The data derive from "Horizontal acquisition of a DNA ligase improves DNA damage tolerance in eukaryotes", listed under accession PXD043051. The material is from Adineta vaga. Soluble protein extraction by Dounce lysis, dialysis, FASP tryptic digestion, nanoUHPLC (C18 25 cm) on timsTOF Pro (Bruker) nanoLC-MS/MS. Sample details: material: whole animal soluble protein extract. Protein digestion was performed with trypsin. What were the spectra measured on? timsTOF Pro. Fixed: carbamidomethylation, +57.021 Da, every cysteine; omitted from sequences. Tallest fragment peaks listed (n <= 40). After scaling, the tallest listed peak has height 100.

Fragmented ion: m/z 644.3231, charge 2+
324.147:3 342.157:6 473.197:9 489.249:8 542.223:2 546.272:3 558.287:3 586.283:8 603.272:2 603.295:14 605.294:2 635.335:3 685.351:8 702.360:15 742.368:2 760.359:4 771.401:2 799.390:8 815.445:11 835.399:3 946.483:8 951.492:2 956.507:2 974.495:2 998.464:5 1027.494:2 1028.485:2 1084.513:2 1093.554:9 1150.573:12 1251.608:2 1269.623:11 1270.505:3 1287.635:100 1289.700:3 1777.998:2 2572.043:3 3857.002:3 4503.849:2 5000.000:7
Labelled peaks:
489.249 → y5
546.272 → y6
603.295 → y7
702.360 → y8
815.445 → y9
946.483 → y10
1093.554 → y11
1150.573 → y12
342.157 → b3
473.197 → b4
586.283 → b5
685.351 → b6
742.368 → b7
799.390 → b8
1027.494 → b10
1084.513 → b11
324.147 → b3-H2O
558.287 → a5
771.401 → a8
1287.635 → prec
ID: HGFMIVGGPMGGK (prob. 99%)
Formula: C57H90N16O14S2
Backbone bonds with an ion: 10 of 12
Residues whose order the peaks leave open: P9-M10, G12-K13